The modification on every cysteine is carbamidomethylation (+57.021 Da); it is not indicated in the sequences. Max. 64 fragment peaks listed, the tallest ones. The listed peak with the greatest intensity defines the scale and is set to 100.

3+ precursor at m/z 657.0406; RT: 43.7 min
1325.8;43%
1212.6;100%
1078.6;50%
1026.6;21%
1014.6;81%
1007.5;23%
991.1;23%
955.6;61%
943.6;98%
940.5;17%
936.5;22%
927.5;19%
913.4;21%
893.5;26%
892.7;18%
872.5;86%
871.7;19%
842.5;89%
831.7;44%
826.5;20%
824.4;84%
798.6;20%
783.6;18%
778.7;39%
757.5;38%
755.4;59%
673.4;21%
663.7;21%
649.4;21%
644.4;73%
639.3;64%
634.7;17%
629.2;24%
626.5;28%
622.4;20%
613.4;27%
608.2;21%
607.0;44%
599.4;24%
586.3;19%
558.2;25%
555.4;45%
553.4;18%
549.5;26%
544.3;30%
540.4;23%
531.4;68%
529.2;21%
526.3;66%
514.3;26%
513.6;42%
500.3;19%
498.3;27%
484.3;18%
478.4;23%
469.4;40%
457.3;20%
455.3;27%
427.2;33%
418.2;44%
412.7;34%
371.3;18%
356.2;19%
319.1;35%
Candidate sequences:
- RIN[+0.9840]GIAESIAADLILVGSR, 0.95
PTMs: deamidation on N3
Formula: C85H149N25O28
Theoretical neutral mass: 1968.1004 Da
Intensity explained: 51%
Cleavages seen: 12 of 18
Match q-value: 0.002
Neutral mass: 1968.100 Da
Peak annotations: y3 at 319.1 | y4 at 418.2 | b9-H2O²⁺ at 469.4 | b9²⁺ at 478.4 | b10²⁺ at 513.6 | y5 at 531.4 | b11-H2O²⁺ at 540.4 | b11²⁺ at 549.5 | b5 at 555.4 | b12²⁺ at 607.0 | b6 at 626.5 | y6 at 644.4 | b13²⁺ or y13-H2O²⁺ at 663.7 | b7 at 755.4 | y7 at 757.5 | b8 at 842.5 | y8 at 872.5 | y9 at 943.6 | b9 at 955.6 | y10 at 1014.6 | b10 at 1026.6 | b12 at 1212.6 | b13 at 1325.8

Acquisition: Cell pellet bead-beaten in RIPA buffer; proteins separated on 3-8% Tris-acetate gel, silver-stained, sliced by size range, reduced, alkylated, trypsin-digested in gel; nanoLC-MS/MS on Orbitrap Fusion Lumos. Sample details: run type: fraction series; organism: Candidatus Nanohaloarchaeum antarcticus with Halorubrum lacusprofundi (enrichment co-culture); material: cells (whole cell protein extract); extract: SDS-PAGE gel slice, in-gel trypsin digest; fraction: gel slice below 52 kDa. Digestion of the proteins employed trypsin. Note that the instrument was Orbitrap Fusion Lumos. Expect fragment mass errors of up to 0.5 m/z.